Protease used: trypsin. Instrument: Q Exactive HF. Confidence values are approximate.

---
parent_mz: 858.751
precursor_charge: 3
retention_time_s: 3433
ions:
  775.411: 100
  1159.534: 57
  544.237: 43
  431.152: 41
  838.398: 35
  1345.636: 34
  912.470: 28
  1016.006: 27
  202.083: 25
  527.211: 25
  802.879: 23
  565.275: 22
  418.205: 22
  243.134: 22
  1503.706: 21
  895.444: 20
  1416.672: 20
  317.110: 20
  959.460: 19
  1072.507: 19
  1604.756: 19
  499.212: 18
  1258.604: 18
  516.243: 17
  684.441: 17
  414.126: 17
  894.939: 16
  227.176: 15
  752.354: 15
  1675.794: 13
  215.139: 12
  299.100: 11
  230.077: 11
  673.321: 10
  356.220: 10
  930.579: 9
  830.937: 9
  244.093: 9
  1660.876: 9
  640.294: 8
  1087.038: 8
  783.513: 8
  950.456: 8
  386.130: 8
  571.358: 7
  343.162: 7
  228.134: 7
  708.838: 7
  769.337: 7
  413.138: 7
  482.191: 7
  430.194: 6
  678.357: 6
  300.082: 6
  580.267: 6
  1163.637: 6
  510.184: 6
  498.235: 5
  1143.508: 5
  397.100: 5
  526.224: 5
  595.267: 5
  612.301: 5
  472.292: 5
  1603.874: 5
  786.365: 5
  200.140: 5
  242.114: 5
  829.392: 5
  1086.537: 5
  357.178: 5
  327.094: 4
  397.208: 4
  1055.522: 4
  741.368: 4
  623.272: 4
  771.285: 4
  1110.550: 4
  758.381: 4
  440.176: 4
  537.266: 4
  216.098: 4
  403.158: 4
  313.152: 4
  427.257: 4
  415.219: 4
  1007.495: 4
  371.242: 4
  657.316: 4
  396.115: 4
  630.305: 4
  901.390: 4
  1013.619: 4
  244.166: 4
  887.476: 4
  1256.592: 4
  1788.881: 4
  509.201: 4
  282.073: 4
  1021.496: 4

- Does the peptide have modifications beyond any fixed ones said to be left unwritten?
  Yes; carbamidomethylation on C16.

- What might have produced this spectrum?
  NSDNIIEIATSASVSC(cam)HPIFGADR (prob. 99%)

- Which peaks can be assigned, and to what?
    200.140 int. NI-CO
  202.083 b2
  215.139 int. IE-CO
  227.176 int. II
  228.134 int. NI
  230.077 int. DN
  243.134 int. IE
  244.093 int. GAD
  299.100 b3-H2O
  300.082 b3-NH3
  317.110 b3
  343.162 int. DNI
  356.220 int. IIE
  403.158 a4
  413.138 b4-H2O
  414.126 b4-NH3
  415.219 int. EIAT
  418.205 y4
  427.257 int. IEIA
  430.194 int. SDNI
  431.152 b4
  516.243 a5
  526.224 b5-H2O
  527.211 b5-NH3
  544.237 b5
  565.275 y5
  580.267 y10(2+)
  640.294 b6-NH3
  657.316 b6
  673.321 y12(2+)
  678.357 y6
  708.838 y13(2+)
  752.354 y14(2+)
  758.381 y7-NH3
  769.337 b7-NH3
  775.411 y7
  786.365 b7
  802.879 y15(2+)
  829.392 y16-H2O(2+)
  838.398 y16(2+)
  894.939 y17(2+)
  895.444 y8-NH3
  912.470 y8
  950.456 y18-H2O(2+)
  959.460 y18(2+)
  1007.495 y19-NH3(2+)
  1016.006 y19(2+)
  1072.507 y9
  1159.534 y10
  1258.604 y11
  1345.636 y12
  1416.672 y13
  1503.706 y14
  1604.756 y15
  1675.794 y16
  1788.881 y17

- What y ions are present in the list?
  y4, y5, y6, y7, y8, y9, y10, y11, y12, y13, y14, y15, y16, y17, y18 and y19.

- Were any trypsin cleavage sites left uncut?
  None present.

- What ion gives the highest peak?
  The ion y7 accounts for m/z 775.411: the last 7 residues (PIFGADR), charge 1+.